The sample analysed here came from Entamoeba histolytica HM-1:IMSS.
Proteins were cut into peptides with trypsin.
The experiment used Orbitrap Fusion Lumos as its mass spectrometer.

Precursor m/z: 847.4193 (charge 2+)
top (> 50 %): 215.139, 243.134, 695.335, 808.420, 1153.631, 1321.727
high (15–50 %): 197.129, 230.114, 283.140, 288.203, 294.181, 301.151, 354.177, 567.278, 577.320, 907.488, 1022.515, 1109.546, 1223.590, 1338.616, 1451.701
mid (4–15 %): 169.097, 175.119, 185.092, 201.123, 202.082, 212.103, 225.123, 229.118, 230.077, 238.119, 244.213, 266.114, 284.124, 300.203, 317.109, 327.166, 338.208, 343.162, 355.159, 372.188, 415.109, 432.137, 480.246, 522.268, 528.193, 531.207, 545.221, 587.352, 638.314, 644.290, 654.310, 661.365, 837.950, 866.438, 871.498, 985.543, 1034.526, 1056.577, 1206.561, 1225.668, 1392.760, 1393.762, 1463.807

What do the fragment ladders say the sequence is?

The precursor ion at m/z 847.4193 carries charge 2+, so its neutral mass is 1692.824 Da.

y ions in order from the C-terminus, measured from water plus a proton (19.018):
y2 294.181: +275.163 = a gap that fits F + K (order open)
y? 480.246: +186.065 = a gap that fits W, or A + D, or E + G (order open)
y? 567.278: +87.032 = S
y? 638.314: +71.036 = A
y? 695.335: +57.021 = G
y? 808.420: +113.085 = L/I
y? 907.488: +99.068 = V
y? 1022.515: +115.027 = D
y? 1109.546: +87.031 = S
y? 1223.590: +114.044 = N
y? 1338.616: +115.026 = D
y? 1451.701: +113.085 = L/I
Last y ion to MH+: 242.13 = a gap that fits E + L/I, or K + N (order open)

Sequence with mass gaps: <gap 242.13>LDNSDVLGAS<gap 186.065><gap 275.163>. Each L may be isoleucine.

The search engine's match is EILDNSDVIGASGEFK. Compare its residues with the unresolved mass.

242.13: EI, 242.127 by calculation
186.065: GE, 186.064 by calculation
275.163: FK, 275.163 by calculation
The peptide's calculated mass is 1692.821 Da.

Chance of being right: 99%
Identified fragments: {"a2": 215.139, "y7": 695.335, "y8": 808.420, "b2": 243.134, "y13": 1338.616, "y5": 567.278, "y11": 1109.546, "y10": 1022.515, "y12": 1223.590, "y14": 1451.701, "y9": 907.488, "y2": 294.181, "y4": 480.246, "int(LD)": 229.118, "y6": 638.314, "b2-H2O": 225.123, "int(DNSD)": 432.137, "int(LDN)": 343.162, "b3-H2O": 338.208, "int(DNS)": 317.109, "int(NS)": 202.082, "y12-NH3": 1206.561, "int(LD-CO)": 201.123, "b6-H2O": 654.310, "int(DN)": 230.077}
Apparently also in the isolation window: QTAAPAPANGNLLADIR (2+, m/z 846.96): y1 175.119, b2 230.114, y2 288.203, b3 301.151, b4 372.188, y5 587.352, y8 871.498, y9 985.543, y10 1056.577, y11 1153.631, y13 1321.727, y14 1392.760